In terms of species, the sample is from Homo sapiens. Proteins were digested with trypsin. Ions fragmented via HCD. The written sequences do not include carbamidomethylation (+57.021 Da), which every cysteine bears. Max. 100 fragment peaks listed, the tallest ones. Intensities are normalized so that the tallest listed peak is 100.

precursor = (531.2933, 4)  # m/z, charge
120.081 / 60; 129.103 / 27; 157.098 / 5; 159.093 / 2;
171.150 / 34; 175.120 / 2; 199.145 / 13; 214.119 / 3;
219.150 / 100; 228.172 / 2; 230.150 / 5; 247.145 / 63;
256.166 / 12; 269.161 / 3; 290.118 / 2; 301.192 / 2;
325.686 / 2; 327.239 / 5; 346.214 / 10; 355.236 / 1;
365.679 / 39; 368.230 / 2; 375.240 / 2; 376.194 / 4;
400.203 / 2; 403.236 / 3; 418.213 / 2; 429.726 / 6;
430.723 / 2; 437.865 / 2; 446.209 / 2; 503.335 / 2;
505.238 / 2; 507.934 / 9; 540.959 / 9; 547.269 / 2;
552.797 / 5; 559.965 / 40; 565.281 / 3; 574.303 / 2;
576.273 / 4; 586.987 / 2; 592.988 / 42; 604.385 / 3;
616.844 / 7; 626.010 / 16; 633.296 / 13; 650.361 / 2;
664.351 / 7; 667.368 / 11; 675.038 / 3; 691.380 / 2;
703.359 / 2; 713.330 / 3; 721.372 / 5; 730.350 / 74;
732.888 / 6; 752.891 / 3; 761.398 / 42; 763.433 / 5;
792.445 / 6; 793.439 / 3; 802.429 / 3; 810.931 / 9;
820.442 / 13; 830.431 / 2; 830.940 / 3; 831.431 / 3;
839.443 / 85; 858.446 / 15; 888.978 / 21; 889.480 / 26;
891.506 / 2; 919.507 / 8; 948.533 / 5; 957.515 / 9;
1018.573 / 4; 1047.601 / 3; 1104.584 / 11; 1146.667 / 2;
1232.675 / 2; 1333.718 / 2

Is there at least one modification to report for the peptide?
The answer is no.

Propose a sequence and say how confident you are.
VFVVGVGMTKFVKPGAENSR (confidence 0.99)

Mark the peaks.
ion	m/z
a2	219.150
y16++	839.443
y7	730.350
b2	247.145
immonium F	120.081
y14++	761.398
y17+++	592.988
y16+++	559.965
y7++	365.679
int VV-CO	171.150
int VG-CO	129.103
y17++ isotope	889.480
y17++	888.978
y18+++	626.010
y8	858.446
y6	633.296
int VV	199.145
int VVG	256.166
y12++	667.368
y10	1104.584
b3	346.214
y15+++	540.959
y9	957.515
y15++	810.931
y14+++	507.934
y11++	616.844
y8++	429.726
y13++	732.888
int TK	230.150
y10++	552.797
int VG	157.098
b10	1018.573
y3	376.194
y5	576.273
int GVG	214.119
int FVVG	403.236
y19+++	675.038
y14-NH3++	752.891
y16-H2O++ isotope	830.940
y7-NH3	713.330
int KFVK	503.335
y1	175.120
int GMTK	418.213
y11	1232.675
y12	1333.718
y16-H2O++	830.431
int KFV	375.240
y4	505.238
int GMT	290.118
int VK	228.172
int VVGV	355.236

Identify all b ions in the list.
b2, b3 and b10.